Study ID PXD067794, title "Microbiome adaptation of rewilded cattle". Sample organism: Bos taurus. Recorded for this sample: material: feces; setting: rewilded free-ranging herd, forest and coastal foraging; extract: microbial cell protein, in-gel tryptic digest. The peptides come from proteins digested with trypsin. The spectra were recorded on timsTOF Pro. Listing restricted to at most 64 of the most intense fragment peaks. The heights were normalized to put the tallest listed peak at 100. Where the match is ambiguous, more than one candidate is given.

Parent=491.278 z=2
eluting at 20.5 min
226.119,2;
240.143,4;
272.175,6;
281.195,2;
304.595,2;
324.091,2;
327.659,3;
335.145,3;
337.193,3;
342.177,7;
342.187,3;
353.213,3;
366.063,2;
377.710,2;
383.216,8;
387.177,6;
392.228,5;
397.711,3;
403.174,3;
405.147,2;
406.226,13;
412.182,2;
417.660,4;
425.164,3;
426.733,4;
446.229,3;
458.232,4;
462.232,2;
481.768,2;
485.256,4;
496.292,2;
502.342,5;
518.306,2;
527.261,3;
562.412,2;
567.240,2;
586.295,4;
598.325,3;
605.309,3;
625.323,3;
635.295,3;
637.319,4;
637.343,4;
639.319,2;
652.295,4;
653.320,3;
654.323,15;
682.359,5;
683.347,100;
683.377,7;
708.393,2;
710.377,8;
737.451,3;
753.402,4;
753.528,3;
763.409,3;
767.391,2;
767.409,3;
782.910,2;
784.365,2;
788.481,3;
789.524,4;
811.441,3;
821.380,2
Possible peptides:
* GLKPQGEPR - secure
Mods: none
Matched intensity: 46%
From protein: Sodium/potassium-transporting ATPase subunit beta-3 (ATP1B3, Q3T0C6)
Residues: 180-188
Protein's organism: Bos taurus
Peptide ends: one end was not made by the enzyme
Order not shown by the fragments: G1-L2, G6-E7, P8-R9
Fragment assignments:
226.119,2 = PQ internal;
240.143,4 = ?;
272.175,6 = y2;
281.195,2 = b3-18;
304.595,2 = ?;
324.091,2 = ?;
327.659,3 = ?;
335.145,3 = ?;
337.193,3 = ?;
342.177,7 = y6(2+);
342.187,3 = ?;
353.213,3 = ?;
366.063,2 = ?;
377.710,2 = ?;
383.216,8 = ?;
387.177,6 = ?;
392.228,5 = ?;
397.711,3 = y7-17(2+);
403.174,3 = ?;
405.147,2 = ?;
406.226,13 = y7(2+);
412.182,2 = PQGE internal;
417.660,4 = ?;
425.164,3 = ?;
426.733,4 = ?;
446.229,3 = ?;
458.232,4 = y4;
462.232,2 = ?;
481.768,2 = ?;
485.256,4 = ?;
496.292,2 = ?;
502.342,5 = ?;
518.306,2 = ?;
527.261,3 = ?;
562.412,2 = ?;
567.240,2 = ?;
586.295,4 = y5;
598.325,3 = ?;
605.309,3 = ?;
625.323,3 = ?;
635.295,3 = ?;
637.319,4 = ?;
637.343,4 = ?;
639.319,2 = ?;
652.295,4 = ?;
653.320,3 = ?;
654.323,15 = ?;
682.359,5 = ?;
683.347,100 = y6;
683.377,7 = ?;
708.393,2 = ?;
710.377,8 = b7;
737.451,3 = ?;
753.402,4 = ?;
753.528,3 = ?;
763.409,3 = ?;
767.391,2 = ?;
767.409,3 = ?;
782.910,2 = ?;
784.365,2 = ?;
788.481,3 = ?;
789.524,4 = ?;
811.441,3 = y7;
821.380,2 = ?